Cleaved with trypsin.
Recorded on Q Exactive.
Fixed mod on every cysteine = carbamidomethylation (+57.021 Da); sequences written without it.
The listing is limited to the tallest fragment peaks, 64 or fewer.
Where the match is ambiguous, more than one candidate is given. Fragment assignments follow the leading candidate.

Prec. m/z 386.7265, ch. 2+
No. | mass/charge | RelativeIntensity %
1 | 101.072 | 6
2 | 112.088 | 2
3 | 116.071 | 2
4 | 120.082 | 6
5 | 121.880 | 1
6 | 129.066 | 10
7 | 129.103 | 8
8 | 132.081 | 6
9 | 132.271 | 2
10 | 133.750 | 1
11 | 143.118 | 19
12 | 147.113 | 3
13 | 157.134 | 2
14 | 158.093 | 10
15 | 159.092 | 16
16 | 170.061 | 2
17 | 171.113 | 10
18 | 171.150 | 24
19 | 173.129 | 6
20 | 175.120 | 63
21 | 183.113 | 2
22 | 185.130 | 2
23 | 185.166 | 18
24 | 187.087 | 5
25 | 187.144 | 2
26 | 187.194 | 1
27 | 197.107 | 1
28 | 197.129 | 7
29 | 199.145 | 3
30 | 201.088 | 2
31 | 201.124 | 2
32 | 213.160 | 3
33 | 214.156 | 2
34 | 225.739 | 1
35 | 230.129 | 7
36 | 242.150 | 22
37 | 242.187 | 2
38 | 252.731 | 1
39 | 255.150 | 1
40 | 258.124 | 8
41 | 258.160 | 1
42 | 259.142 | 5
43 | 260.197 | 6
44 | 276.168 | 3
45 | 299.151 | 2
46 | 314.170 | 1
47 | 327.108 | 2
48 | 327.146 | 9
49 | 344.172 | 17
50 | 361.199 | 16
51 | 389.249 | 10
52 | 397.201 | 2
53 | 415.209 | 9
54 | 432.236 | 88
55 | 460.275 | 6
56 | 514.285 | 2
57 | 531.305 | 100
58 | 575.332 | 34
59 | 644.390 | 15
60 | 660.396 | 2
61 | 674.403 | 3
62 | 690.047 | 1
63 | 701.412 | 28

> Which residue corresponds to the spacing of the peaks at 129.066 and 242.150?
Observed 113.084, residue mass 113.084, matched to leucine or isoleucine (L/I).

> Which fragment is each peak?
175.120 -> y1 | 361.199 -> y2 | 432.236 -> y3 | 531.305 -> y4 | 644.390 -> y5 | 701.412 -> y6 | 129.066 -> b2 | 242.150 -> b3 | 158.093 -> y1-NH3 | 344.172 -> y2-NH3 | 415.209 -> y3-NH3 | 101.072 -> a2 | 214.156 -> a3 | 143.118 -> GL-CO internal | 171.113 -> GL internal | 185.166 -> LV-CO internal | 213.160 -> LV internal | 230.129 -> AW-CO internal | 258.124 -> AW internal | 112.088 -> R-NH3 immonium | 159.092 -> W immonium

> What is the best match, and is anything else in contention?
{"AGLVAWR": "near certain, 99%"}